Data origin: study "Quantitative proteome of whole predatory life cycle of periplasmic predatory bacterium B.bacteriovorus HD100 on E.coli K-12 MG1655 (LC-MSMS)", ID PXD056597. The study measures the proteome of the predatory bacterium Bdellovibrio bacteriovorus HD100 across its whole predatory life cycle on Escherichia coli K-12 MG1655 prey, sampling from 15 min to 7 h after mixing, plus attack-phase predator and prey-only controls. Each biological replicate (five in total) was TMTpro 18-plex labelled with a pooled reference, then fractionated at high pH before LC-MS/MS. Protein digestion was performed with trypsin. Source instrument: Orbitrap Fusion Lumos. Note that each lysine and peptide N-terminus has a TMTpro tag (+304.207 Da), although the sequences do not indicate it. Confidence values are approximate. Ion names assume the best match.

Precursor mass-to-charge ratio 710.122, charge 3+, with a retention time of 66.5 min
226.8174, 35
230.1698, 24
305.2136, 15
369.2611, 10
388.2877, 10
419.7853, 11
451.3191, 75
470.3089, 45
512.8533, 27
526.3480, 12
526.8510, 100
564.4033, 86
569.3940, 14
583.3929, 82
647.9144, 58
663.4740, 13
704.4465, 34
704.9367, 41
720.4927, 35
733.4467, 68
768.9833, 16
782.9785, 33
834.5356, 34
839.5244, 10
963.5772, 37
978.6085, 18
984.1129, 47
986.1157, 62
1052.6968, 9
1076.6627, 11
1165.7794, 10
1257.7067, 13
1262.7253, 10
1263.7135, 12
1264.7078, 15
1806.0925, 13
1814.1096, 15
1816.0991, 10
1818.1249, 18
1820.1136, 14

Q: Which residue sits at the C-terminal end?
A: K, that is, lysine.

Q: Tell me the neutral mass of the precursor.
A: 2127.344 Da, the result of (m/z minus 1.00728) times 3.

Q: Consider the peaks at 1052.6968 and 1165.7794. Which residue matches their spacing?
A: Measured gap 113.0826 versus residue mass 113.0841: a match to leucine or isoleucine (L/I).

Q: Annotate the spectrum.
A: 451.3191 is y1, 564.4033 is y2, 663.4740 is y3, 720.4927 is y4, 834.5356 is y5, 963.5772 is y6, 1076.6627 is y7, 369.2611 is b1²⁺, 419.7853 is b2²⁺, 470.3089 is b3²⁺, 1052.6968 is b4, 526.8510 is b4²⁺, 1165.7794 is b5, 583.3929 is b5²⁺, 647.9144 is b6²⁺, 704.9367 is b7²⁺, 733.4467 is b8²⁺, 782.9785 is b9²⁺, 839.5244 is b10²⁺, 704.4465 is parent-NH3³⁺, 305.2136 is tag ion

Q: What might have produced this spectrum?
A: KTTLIENGVLK - confident, 99%

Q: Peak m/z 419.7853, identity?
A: m/z 419.7853 corresponds to b2²⁺, i.e. the first 2 residues (KT), charge 2+.

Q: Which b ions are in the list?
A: b1, b2, b3, b4, b5, b6, b7, b8, b9 and b10.

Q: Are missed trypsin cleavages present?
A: It contains 1, located after K1.